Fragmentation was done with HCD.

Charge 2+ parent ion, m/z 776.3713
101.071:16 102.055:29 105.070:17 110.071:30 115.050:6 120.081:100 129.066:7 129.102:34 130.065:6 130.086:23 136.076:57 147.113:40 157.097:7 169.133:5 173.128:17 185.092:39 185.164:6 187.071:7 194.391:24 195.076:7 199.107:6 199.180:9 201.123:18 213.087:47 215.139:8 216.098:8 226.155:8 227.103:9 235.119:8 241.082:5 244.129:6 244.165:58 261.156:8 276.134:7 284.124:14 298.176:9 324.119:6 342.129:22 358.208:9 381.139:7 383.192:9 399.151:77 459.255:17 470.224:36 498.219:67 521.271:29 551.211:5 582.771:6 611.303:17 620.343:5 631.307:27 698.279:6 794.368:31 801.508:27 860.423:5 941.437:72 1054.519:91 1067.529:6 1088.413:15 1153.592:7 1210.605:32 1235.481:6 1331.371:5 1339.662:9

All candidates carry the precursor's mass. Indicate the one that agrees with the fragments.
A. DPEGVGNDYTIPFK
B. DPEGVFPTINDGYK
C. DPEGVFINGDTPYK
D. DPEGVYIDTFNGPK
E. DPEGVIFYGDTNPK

Best fit: E
The b and y ion matches total 9 for A, 9 for B, 10 for C, 10 for D and 16 for E.

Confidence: very strong, 99%
Assigned peaks: imm. E 102.055 | imm. F 120.081 | y1-H2O 129.102 | y1-NH3 130.086 | imm. Y 136.076 | y1 147.113 | int GV 157.097 | a2 185.092 | int EG 187.071 | b2-H2O 195.076 | int PE-CO 199.107 | b2 213.087 | int TN 216.098 | y2-H2O 226.155 | int PE 227.103 | y2 244.165 | int PEG 284.124 | b3-H2O 324.119 | b3 342.129 | y3 358.208 | b4-H2O 381.139 | int PEGV 383.192 | b4 399.151 | y4 459.255 | a5 470.224 | b5 498.219 | b6 611.303 | y6 631.307 | y7 794.368 | y8 941.437 | y9 1054.519 | y10 1153.592 | y11 1210.605 | y12 1339.662